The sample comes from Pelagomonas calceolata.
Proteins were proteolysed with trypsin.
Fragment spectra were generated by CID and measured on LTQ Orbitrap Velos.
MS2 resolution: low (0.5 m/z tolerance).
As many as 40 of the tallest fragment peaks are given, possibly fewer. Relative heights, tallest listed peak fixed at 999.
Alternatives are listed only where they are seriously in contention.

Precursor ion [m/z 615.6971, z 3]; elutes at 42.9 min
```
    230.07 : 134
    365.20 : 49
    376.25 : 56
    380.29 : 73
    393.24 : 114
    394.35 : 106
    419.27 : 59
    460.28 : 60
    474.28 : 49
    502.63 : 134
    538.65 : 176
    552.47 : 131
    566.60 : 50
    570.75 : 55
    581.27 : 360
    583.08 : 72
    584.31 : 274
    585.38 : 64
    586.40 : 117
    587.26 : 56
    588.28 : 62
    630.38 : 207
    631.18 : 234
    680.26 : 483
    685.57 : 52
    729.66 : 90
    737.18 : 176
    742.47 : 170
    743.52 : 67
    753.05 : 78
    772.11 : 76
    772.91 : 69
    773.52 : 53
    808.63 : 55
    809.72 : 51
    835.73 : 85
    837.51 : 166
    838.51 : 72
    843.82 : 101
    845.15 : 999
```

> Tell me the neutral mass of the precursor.
Computed: 1844.069 Da. Method: (m/z − 1.00728) × 3.

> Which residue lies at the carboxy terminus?
Arginine [R].

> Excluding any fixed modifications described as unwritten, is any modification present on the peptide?
Yes, it is modified: a TMT 6/10/11-plex tag on the N-terminus, a TMT 6/10/11-plex tag on K2 and carbamidomethylation on C4.

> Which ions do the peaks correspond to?
586.40	y5+
685.57	y6+
742.47	y7+
474.28	b4++
552.47	b6++
581.27	b7++
680.26	b9++
772.11	b11++
630.38	b8++ or a2+
587.26	y5+ iso1
743.52	y7+ iso1

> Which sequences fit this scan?
(tmt)-AK(tmt)EC(cam)GVGVVIAQR
Certainty: 99%

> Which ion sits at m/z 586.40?
m/z 586.40 is y5+: the last 5 residues (VIAQR), charge 1+.

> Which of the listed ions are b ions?
b4, b6, b7, b9 and b11.

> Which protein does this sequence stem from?
Malate dehydrogenase (PECAL_4P06640, A0A8J2WZ72), residues 147 to 159.

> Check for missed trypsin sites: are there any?
No cut occurred after K2, so the count is 1.